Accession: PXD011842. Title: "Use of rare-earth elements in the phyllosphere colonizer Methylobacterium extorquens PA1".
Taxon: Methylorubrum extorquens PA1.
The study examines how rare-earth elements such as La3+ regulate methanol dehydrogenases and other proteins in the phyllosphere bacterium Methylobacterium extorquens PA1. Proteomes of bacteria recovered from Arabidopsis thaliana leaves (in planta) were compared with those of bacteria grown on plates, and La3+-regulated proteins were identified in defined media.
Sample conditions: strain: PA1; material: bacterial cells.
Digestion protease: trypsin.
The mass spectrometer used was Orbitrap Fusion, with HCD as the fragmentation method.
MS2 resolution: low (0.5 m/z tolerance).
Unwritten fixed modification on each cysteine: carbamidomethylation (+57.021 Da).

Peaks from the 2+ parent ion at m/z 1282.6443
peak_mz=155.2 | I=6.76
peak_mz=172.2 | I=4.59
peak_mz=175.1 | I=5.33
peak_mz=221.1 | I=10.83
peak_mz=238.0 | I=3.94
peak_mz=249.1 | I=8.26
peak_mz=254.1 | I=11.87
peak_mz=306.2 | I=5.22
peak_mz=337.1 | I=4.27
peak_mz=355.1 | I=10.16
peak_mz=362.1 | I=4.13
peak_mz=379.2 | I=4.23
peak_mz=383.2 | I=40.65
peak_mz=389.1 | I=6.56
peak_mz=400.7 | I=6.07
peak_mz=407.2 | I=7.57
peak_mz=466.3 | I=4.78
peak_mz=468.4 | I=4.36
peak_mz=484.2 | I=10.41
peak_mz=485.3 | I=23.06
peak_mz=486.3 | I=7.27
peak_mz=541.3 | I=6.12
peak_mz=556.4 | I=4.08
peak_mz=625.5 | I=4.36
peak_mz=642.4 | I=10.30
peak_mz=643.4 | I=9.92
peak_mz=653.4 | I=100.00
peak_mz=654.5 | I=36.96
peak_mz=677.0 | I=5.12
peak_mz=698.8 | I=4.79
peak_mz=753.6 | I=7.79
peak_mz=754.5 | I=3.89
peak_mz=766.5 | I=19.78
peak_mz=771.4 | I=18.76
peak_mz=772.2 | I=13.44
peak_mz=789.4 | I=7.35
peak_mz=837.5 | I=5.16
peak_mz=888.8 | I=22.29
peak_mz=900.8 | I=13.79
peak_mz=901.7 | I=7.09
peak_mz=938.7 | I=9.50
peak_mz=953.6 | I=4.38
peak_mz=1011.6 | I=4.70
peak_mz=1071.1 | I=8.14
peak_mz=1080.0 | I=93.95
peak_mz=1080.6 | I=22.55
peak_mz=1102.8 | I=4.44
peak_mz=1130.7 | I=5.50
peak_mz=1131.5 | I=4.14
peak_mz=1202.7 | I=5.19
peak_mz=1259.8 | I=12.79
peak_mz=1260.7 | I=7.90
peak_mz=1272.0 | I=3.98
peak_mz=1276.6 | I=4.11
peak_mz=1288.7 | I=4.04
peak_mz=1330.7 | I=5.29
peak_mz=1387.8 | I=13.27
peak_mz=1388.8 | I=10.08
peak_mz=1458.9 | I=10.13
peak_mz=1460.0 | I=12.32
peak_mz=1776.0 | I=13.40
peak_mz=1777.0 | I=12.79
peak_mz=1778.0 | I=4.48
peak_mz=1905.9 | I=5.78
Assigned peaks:
y1 +R	175.1
y5	485.3
y6 +A	556.4
y7 +P	653.4
y8 +L	766.5
y9 +A	837.5
y10 +T	938.7
y12 +TY	1202.7
y13 +G	1259.8
y14 +A	1330.7
y15 +G	1387.8
y16 +A	1458.9
y19 +PGY	1776.0
y19(2+)	888.8
y23(2+)	1080.0
b2 +TF	249.1
b3 +G	306.2
b4 +T	407.2
b8	789.4
y5-NH3	468.4
b4-H2O	389.1
b7-H2O	642.4
b8-H2O	771.4
a2	221.1
a4	379.2
y7 13C	654.5
y13 13C	1260.7
y15 13C	1388.8
y19 13C	1777.0
Best candidate: TFGTPGVEPGYAGAGTYTALPAPAAAR 99%
Elemental formula: C116H174N30O36
Monoisotopic mass: 2563.2707 Da
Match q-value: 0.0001
Protein: LapA family protein (KEC54_00695, A0AAX3WHT6)
Protein positions: 96-122
Protein's organism: Methylorubrum extorquens
Neutral mass: 2563.274 Da
Residues the ladder does not order: T1-F2, P5-E8, P9-Y11, T16-Y17, P23-A26